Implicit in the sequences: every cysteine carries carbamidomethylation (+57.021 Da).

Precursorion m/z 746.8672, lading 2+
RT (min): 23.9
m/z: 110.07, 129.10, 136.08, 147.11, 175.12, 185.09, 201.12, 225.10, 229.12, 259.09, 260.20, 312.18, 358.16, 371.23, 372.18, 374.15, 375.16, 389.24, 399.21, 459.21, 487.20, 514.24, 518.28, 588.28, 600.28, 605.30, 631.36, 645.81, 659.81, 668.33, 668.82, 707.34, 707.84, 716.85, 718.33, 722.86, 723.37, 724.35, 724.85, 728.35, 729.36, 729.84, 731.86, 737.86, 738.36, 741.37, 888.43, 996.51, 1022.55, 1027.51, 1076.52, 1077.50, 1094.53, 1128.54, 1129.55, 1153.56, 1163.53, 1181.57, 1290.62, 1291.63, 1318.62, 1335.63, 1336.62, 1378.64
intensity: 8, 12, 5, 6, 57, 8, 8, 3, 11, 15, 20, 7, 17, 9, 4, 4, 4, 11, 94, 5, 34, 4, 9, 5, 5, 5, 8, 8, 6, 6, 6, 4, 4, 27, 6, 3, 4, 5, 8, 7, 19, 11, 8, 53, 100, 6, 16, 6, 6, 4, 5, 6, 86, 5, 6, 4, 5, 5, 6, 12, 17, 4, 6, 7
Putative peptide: PSYTRFNLDSHR
Conf.: confident
Lower-ranked matches: n/a
Elemental formula: C65H97N21O20 | Calculated mass: 1491.7219 Da | Error: -1.4 ppm | Explained intensity: 61% | Observed mass: 1491.720 Da | Order not shown by the fragments: P1-S2, Y3-R5, N7-L8
Peak assignments: 110.07: imm(H); 136.08: imm(Y); 175.12: y1; 185.09: b2; 201.12: LD-CO internal; 225.10: SH internal; 229.12: LD internal; 312.18: y2; 399.21: y3; 514.24: y4; 588.28: b5-NH3; 605.30: b5; 645.81: y10-H2O++; 659.81: b11++; 737.86: parent-H2O++; 738.36: parent-NH3++; 741.37: y6; 888.43: y7; 1027.51: y8-NH3; 1076.52: b9-H2O; 1077.50: b9-NH3; 1094.53: b9; 1290.62: a11; 1318.62: b11; 1378.64: y11-NH3

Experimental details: Sample details: run type: standard. Fragmentation was done with HCD. Material: synthetic peptides.